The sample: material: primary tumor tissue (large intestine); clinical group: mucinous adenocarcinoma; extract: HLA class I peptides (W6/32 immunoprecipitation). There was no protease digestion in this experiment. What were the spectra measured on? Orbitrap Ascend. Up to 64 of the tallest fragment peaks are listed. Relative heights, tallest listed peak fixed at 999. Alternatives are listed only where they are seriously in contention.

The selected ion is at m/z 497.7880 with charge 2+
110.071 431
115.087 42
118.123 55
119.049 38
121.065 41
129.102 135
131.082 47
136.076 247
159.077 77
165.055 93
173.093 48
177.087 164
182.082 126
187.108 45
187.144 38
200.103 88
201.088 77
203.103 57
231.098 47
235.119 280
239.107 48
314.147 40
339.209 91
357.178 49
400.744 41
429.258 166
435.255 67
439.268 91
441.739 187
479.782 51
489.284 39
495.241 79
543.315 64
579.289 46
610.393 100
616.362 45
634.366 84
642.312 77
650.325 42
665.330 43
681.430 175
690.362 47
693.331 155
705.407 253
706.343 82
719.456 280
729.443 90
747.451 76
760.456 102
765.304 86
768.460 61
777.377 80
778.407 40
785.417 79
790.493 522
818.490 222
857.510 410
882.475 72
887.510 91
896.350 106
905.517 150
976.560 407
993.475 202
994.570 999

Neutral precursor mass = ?
Neutral mass = 2 × (m/z − 1.00728) = 993.561 Da.

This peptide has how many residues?
Length: 10 residues.

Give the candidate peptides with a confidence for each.
HPSKALIASA
Probability: 0.99

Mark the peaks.
110.07 (imm(H)), 159.08 (y2-H2O), 177.09 (y2), 235.12 (b2), 400.74 (b8-H2O²⁺), 429.26 (y9²⁺), 610.39 (int. PSKALI), 616.36 (b6-H2O), 634.37 (b6), 719.46 (a7), 729.44 (b7-H2O), 747.45 (b7), 760.46 (y8), 790.49 (a8), 818.49 (b8), 857.51 (y9), 887.51 (b9-H2O), 905.52 (b9), 994.57 (p)